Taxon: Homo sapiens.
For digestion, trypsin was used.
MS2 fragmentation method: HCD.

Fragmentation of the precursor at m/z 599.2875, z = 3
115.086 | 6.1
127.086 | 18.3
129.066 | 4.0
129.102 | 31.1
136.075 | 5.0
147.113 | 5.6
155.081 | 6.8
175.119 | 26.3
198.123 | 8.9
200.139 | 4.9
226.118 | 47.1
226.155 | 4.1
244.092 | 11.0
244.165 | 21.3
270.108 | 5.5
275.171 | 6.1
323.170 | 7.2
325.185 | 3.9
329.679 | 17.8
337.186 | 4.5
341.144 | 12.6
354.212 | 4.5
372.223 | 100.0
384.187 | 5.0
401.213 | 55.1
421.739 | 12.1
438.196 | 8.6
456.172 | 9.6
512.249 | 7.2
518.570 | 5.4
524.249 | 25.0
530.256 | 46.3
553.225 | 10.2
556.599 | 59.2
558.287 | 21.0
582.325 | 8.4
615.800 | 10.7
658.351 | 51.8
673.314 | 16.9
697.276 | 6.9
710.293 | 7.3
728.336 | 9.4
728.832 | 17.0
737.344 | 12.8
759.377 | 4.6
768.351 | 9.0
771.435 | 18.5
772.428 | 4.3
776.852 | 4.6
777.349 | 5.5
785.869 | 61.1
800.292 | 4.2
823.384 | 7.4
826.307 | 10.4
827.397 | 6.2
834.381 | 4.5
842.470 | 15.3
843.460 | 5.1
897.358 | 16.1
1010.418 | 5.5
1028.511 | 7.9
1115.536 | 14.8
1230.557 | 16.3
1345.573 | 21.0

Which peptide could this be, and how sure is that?
AGPPQDN(deam)SGEALKEPER
Estimated confidence: very high
Also possible: n/a

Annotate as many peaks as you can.
785.869 → y14²⁺
556.599 → y15³⁺
401.213 → y3
658.351 → y5
226.118 → b3
530.256 → y4
175.119 → y1
524.249 → y14³⁺
558.287 → y10²⁺
771.435 → y6
127.086 → GP-CO internal
329.679 → y5²⁺
728.832 → y13-NH3²⁺
673.314 → y12²⁺
842.470 → y7
737.344 → y13²⁺
341.144 → PQD internal
421.739 → y7²⁺
244.092 → QD internal
615.800 → y11²⁺
553.225 → PPQDN(deam) internal
456.172 → PQDN(deam) internal
728.336 → y13-H2O²⁺
198.123 → a3
438.196 → PPQD internal
512.249 → y4-H2O
323.170 → b4
155.081 → GP internal
777.349 → y14-NH3²⁺
384.187 → y3-NH3
129.066 → b2